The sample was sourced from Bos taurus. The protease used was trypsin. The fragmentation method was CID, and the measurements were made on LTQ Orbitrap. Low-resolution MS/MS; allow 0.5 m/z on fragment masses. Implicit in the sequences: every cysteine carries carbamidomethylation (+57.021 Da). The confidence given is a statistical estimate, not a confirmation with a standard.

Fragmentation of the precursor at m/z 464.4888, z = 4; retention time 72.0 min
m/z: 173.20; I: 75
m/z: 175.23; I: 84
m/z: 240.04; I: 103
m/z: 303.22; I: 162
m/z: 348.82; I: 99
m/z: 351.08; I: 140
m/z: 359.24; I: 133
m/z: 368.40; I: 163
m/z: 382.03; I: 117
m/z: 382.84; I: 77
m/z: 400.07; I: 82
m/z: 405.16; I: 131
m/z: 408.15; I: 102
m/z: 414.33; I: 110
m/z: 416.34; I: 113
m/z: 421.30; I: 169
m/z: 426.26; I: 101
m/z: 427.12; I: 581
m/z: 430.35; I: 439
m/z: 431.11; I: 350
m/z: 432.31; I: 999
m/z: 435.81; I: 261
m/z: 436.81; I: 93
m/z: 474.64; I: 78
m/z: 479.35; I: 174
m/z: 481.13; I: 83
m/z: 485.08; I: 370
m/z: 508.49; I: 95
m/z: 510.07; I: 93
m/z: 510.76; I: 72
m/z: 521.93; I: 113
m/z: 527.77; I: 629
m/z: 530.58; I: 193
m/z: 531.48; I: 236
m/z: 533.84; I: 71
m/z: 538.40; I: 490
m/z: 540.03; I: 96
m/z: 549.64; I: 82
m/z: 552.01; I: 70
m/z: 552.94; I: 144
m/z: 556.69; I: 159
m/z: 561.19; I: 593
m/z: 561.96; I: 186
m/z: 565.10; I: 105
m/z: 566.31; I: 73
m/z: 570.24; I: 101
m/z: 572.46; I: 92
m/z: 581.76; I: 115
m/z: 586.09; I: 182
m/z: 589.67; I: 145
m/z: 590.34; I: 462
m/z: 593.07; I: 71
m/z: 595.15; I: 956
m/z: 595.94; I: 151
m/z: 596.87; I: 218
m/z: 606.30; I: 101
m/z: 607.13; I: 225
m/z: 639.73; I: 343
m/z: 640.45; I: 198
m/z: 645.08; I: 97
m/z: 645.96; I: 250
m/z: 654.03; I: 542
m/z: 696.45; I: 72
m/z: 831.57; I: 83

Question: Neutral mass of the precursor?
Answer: Mass (neutral) 1853.926 Da, computed as (m/z − 1.00728) × 4.

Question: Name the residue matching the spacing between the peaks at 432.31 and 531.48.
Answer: Spacing 99.17 -> valine (V), residue mass 99.07.

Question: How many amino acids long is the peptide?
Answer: Peptide length = 14 residues.

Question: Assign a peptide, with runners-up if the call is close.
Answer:
#1 QKEQEHMINWVEKR [99%]

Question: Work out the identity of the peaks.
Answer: y1 175.23 | y2 303.22 | y3-H2O 414.33 | y3 432.31 | y4 531.48 | y12³⁺ 533.84 | y8²⁺ 538.40 | y9²⁺ 607.13 | b10-H2O²⁺ 654.03 | y6 831.57

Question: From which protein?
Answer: ATP synthase peripheral stalk subunit b, mitochondrial (ATP5PB, P13619), residues 209 to 222.